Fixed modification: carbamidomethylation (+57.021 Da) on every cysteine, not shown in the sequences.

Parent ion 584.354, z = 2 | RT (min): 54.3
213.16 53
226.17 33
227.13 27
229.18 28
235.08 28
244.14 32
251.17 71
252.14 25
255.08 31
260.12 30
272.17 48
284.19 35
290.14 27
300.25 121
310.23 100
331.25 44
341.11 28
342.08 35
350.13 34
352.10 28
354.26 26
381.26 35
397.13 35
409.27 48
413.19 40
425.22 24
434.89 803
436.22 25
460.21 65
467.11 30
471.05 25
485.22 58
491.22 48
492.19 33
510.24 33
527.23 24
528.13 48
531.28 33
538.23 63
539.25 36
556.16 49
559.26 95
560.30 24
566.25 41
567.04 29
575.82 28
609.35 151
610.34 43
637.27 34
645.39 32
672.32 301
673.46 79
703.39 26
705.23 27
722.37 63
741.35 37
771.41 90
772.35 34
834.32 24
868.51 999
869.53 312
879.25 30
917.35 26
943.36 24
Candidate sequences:
1) DAIPVLVEALK (confidence 99%)
Monoisotopic mass: 1166.6911 Da
Explained intensity: 66%
Protein's organism: Bacillus subtilis
Marked peaks: 260.12 = y2, 331.25 = y3, 460.21 = y4, 559.26 = y5, 672.32 = y6, 771.41 = y7, 868.51 = y8, 434.89 = y8^2, 300.25 = b3, 397.13 = b4, 609.35 = b6, 272.17 = a3, 560.30 = y5 iso1, 610.34 = b6 iso1, 673.46 = y6 iso1, 772.35 = y7 iso1, 869.53 = y8 iso1

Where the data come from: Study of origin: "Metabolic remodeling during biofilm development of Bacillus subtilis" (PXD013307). Material from Bacillus subtilis subsp. subtilis NCIB 3610 = ATCC 6051 = DSM 10 was analysed. Cell pellets lysed in 6 M guanidine HCl with heating, methanol precipitation, reduction/alkylation (TCEP/CAA) in urea, overnight trypsin digestion, Strata-X desalting; peptides analysed by nanoLC-MS/MS on Orbitrap instruments. The sample: strain: NCIB 3610; material: pellicle biofilm cells; time: 28 h. Proteins were proteolysed with trypsin. Note that fragmentation was by HCD. Fragment tolerance: 0.5 m/z.